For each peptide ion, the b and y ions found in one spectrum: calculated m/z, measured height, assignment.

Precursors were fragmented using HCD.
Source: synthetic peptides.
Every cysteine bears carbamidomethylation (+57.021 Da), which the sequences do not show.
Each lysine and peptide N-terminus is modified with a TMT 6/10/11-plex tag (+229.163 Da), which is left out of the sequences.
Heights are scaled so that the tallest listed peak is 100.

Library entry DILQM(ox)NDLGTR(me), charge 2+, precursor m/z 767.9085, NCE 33
[189.135,37] [y1]
[290.182,2] [y2]
[345.197,51] [b1]
[347.204,5] [y3]
[458.281,35] [b2]
[460.288,100] [y4]
[571.365,34] [b3]
[575.315,3] [y5]
[689.358,8] [y6]
[699.424,28] [b4]
[836.393,4] [y7]
[846.459,3] [b5]
[960.502,2] [b6]
[964.452,4] [y8]
[1075.529,18] [b7]
[1077.536,5] [y9]
[1188.613,3] [b8]
[1190.620,4] [y10]
[1245.635,2] [b9]
[1346.682,3] [b10]

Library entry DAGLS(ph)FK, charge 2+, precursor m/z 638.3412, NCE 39
[345.197,100] [b1]
[376.276,68] [y1]
[416.234,45] [b2]
[473.256,56] [b3]
[523.344,42] [y2]
[586.340,37] [b4]

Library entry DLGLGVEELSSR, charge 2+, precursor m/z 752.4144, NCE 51
[175.119,43] [y1]
[262.151,11] [y2]
[345.197,100] [b1]
[349.183,8] [y3]
[458.281,26] [b2]
[462.267,14] [y4]
[515.303,66] [b3]
[591.310,7] [y5]
[628.387,26] [b4]
[685.408,75] [b5]
[720.352,1] [y6]
[784.477,13] [b6]
[876.442,2] [y8]
[913.519,6] [b7]
[1042.562,1] [b8]
[1046.548,1] [y10]
[1159.632,3] [y11]

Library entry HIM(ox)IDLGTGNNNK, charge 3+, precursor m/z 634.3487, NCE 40
[184.118,3] [b1^2]
[240.660,17] [b2^2]
[314.178,66] [b3^2]
[367.229,100] [b1]
[370.720,6] [b4^2]
[376.276,56] [y1]
[428.233,33] [b5^2]
[480.313,66] [b2]
[490.319,30] [y2]
[604.362,20] [y3]
[627.349,26] [b3]
[718.405,8] [y4]
[740.433,4] [b4]
[775.426,13] [y5]
[855.460,20] [b5]
[876.474,3] [y6]
[933.495,5] [y7]
[968.544,2] [b6]
[1025.565,2] [b7]

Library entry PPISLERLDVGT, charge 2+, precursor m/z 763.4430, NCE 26
[327.223,3] [b1]
[511.813,5] [b7^2]
[537.360,8] [b3]
[568.355,4] [b8^2]
[624.392,5] [b4]
[625.869,100] [b9^2]
[660.367,10] [y6]
[675.403,27] [b10^2]
[703.914,21] [b11^2]
[737.476,6] [b5]
[789.410,2] [y7]
[866.518,13] [b6]
[902.494,3] [y8]
[989.526,6] [y9]
[1102.610,2] [y10]
[1199.663,26] [y11]

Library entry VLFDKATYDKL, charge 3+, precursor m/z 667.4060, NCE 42
[329.239,100] [b1]
[442.323,43] [b2]
[489.360,89] [y2]
[531.342,10] [b5^2]
[566.860,9] [b6^2]
[589.391,12] [b3]
[604.387,14] [y3]
[617.384,7] [b7^2]
[648.900,33] [y7^2]
[698.916,2] [b8^2]
[704.418,43] [b4]
[706.414,7] [y8^2]
[756.429,27] [b9^2]
[767.450,11] [y4]
[779.948,10] [y9^2]
[836.490,13] [y10^2]
[868.498,13] [y5]
[939.535,12] [y6]
[1061.676,2] [b5]
[1132.713,1] [b6]

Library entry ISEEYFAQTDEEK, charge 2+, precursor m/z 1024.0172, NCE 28
[343.254,79] [b1]
[376.276,64] [y1]
[430.286,21] [b2]
[505.318,38] [y2]
[559.329,40] [b3]
[634.361,100] [y3]
[688.371,62] [b4]
[749.388,20] [y4]
[850.436,36] [y5]
[851.435,50] [b5]
[852.894,1] [y12^2]
[978.494,29] [y6]
[998.503,47] [b6]
[1049.531,45] [y7]
[1069.540,31] [b7]
[1196.600,28] [y8]
[1197.599,30] [b8]
[1298.647,6] [b9]
[1359.663,20] [y9]
[1413.674,29] [b10]
[1488.706,10] [y10]
[1542.716,6] [b11]
[1617.748,3] [y11]
[1671.759,6] [b12]
[1704.780,13] [y12]

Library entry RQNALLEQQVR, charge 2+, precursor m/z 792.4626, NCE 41
[175.119,100] [y1]
[274.187,8] [y2]
[386.271,15] [b1]
[402.246,5] [y3]
[406.751,14] [b5^2]
[463.293,13] [b6^2]
[527.814,23] [b7^2]
[530.305,26] [y4]
[591.843,18] [b8^2]
[628.373,5] [b3]
[655.873,10] [b9^2]
[659.347,7] [y5]
[699.410,7] [b4]
[772.431,11] [y6]
[812.494,11] [b5]
[885.515,8] [y7]
[925.578,6] [b6]
[956.552,8] [y8]
[1054.621,21] [b7]
[1070.595,7] [y9]
[1182.679,10] [b8]
[1198.654,11] [y10]
[1310.738,4] [b9]